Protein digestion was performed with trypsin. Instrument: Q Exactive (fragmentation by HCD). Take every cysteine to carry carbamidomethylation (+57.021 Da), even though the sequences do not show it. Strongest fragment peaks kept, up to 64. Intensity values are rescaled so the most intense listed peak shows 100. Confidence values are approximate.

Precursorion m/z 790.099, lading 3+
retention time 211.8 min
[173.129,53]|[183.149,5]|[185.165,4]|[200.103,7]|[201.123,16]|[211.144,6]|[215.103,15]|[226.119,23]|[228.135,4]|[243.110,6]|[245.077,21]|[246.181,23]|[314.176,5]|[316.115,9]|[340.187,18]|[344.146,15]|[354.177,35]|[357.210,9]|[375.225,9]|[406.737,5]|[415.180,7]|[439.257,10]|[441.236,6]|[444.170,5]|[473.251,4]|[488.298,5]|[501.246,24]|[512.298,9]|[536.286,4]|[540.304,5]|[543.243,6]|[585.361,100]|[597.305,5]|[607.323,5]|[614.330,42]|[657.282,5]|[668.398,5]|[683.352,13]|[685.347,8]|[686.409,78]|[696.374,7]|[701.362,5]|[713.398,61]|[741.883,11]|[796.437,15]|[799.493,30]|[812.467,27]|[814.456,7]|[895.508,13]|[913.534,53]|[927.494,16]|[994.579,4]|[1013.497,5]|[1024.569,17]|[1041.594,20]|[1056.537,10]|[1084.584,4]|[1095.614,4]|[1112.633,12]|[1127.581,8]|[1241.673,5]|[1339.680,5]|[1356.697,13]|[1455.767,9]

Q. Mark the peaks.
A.
y2 +VK 246.181
y3 +E 375.225
y5 +PL 585.361
y6 +T 686.409
y7 +L 799.493
y8 +N 913.534
y9 +Q 1041.594
y10 +A 1112.633
y11 +E 1241.673
y12 +D 1356.697
y19 2+ 1084.584
b2 +SI 201.123
b6 701.362
y3-H2O 357.210
y6-H2O 668.398
y9-NH3 1024.569
y9-H2O 2+ 512.298
y10-NH3 1095.614
y12-NH3 1339.680
b5-H2O 536.286
b6-H2O 683.352
b7-H2O 796.437
b8-H2O 895.508
b9-H2O 994.579
a2 173.129
internal IP-CO 183.149
internal AQ 200.103
internal IP 211.144
internal VD 215.103
internal PQ 226.119
internal NL 228.135
internal QN 243.110
internal DE 245.077
internal DEA 316.115
internal PLE 340.187
internal VDE 344.146
internal PQQ 354.177
internal VDEA 415.180
internal PLEV 439.257
internal TPLE 441.236
internal DEAQ 444.170
internal PQQF 501.246
internal PQQFL 614.330
internal PQQFLV 713.398

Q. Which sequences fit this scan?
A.
1. SIPQQFLVVDEAQNLTPLEVK (0.99)